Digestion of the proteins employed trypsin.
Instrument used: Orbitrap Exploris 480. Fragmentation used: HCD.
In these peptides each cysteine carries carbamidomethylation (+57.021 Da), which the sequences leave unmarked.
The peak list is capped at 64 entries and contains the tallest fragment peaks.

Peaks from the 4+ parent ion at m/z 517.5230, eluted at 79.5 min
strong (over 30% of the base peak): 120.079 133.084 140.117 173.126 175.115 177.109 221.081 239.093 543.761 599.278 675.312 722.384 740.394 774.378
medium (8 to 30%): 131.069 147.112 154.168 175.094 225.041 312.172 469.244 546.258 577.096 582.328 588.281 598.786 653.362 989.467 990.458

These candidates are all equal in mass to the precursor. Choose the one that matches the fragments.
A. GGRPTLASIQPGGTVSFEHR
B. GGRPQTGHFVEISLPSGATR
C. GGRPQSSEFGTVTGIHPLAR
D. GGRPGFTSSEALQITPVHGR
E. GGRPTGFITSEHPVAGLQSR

A, which is GGRPTLASIQPGGTVSFEHR. How many b and y ions does each candidate match? 10 for A, 1 for B, 0 for C, 0 for D and 1 for E.

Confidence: near certain
Fragment assignments: 675.31 -> y5, 543.76 -> y10++, 740.39 -> b8, 722.38 -> b8-H2O, 175.12 -> y1, 599.28 -> y11-NH3++, 120.08 -> Imm-F, 774.38 -> y6, 989.47 -> y9, 312.17 -> y2, 588.28 -> y4, 653.36 -> b7, 598.79 -> y11-H2O++, 469.24 -> b5, 582.33 -> b6